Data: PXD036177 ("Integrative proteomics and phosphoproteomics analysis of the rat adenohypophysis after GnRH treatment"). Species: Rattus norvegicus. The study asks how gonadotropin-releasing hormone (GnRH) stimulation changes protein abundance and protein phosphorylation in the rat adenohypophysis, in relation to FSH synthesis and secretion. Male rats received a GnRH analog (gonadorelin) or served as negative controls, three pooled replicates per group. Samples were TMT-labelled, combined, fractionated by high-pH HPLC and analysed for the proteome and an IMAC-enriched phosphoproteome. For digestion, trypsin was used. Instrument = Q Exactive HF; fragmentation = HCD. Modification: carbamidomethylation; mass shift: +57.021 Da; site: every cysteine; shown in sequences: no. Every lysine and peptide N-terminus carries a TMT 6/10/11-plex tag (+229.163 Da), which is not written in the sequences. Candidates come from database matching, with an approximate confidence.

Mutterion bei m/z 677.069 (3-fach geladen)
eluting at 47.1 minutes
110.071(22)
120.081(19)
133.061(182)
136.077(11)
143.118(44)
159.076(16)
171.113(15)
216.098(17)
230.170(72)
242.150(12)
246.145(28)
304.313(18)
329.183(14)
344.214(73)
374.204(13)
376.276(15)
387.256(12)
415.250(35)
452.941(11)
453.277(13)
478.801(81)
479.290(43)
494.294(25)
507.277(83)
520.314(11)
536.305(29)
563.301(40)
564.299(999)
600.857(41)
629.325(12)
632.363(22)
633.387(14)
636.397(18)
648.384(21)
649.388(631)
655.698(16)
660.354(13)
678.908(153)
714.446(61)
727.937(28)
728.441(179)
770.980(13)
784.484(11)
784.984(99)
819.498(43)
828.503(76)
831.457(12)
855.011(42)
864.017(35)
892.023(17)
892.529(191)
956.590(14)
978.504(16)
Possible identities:
#1 GQPSKPFVGVLSAGIN: 0.99
Theoretical neutral mass: 2028.1774 Da
Backbone bonds with an ion: 10 of 15
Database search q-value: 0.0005
Protein: Maltose/maltodextrin-binding periplasmic protein (malE, P0AEX9)
Residues: 278-293
Species: Escherichia coli
Neutral mass: 2028.185 Da
Peptide ends: one end was not made by the enzyme
Peak labels: 120.08 (imm. F); 133.06 (y1); 216.10 (SAG internal); 230.17 (tag ion); 242.15 (AGI internal); 246.15 (y2); 329.18 (LSAG internal); 374.20 (y4); 387.26 (a2); 415.25 (b2); 478.80 (b5++); 494.29 (b3-H2O); 600.86 (b7++); 678.91 (b9++); 728.44 (b10++); 784.98 (b11++); 819.50 (b12-H2O++); 828.50 (b12++); 855.01 (b13-H2O++); 864.02 (b13++); 892.53 (b14++); 956.59 (b5)